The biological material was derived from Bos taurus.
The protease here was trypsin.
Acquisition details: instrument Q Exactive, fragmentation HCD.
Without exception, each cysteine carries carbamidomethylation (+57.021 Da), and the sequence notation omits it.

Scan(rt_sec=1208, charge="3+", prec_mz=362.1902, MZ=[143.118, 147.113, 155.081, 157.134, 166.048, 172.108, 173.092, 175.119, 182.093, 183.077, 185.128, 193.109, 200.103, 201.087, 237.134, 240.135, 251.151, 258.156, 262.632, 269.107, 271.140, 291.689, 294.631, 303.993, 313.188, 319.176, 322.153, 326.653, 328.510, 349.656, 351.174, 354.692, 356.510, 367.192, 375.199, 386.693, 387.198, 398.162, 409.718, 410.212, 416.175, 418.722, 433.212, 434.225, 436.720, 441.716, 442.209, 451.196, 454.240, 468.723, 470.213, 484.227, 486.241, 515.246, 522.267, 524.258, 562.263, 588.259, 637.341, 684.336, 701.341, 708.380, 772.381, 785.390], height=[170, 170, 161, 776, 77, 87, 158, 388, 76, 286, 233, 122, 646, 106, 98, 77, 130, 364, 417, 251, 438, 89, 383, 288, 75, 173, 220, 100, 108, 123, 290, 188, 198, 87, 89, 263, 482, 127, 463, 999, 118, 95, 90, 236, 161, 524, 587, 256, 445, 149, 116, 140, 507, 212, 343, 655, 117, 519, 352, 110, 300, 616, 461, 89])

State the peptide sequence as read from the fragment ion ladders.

Taking the precursor at m/z 362.1902 with its charge of 3+, we get a neutral mass of 1083.549 Da.

y ions: C-terminus first, starting mass water plus a proton (19.018):
y1 175.119: +156.101 = R
y2 322.153: +147.034 = M(+15.99)
y3 451.196: +129.043 = E
y4 588.259: +137.063 = H
y5 701.341: +113.082 = L/I
y6 772.381: +71.040 = A
Remainder from the last y ion to MH+: 312.18 = an unread stretch

Beginning at a proton (1.007), read the b ions from the N-terminus:
b2 185.128: +184.121 = a gap that may be A + L/I (this step gives no order)
b3 313.188: +128.060 = Q

Together the steps give (184.121 Da)QALHEM(ox)R, with each open stretch written as its mass. Any L could be I.

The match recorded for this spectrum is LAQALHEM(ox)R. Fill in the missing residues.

184.121 = LA (calculated 184.121)
Peptide mass: 1083.550 Da (calculated).

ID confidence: very high, 99%
Matched peaks: a(2) = 157.13; y(1) = 175.12; b(2) = 185.13; y(2)-64 = 258.16; y(4)-64^2+ = 262.63; internal-AQA = 271.14; y(4)^2+ = 294.63; b(3) = 313.19; y(5)-64^2+ = 319.18; y(2) = 322.15; y(5)^2+ = 351.17; y(6)-64^2+ = 354.69; prec-17^3+ = 356.51; b(4)-17 = 367.19; y(6)^2+ = 386.69; y(3)-64 = 387.20; y(7)-18^2+ = 441.72; y(7)-17^2+ = 442.21; y(3) = 451.20; y(8)-64^2+ = 454.24; y(8)^2+ = 486.24; y(4)-64 = 524.26; y(4) = 588.26; y(5)-64 = 637.34; y(5) = 701.34; y(6)-64 = 708.38; y(6) = 772.38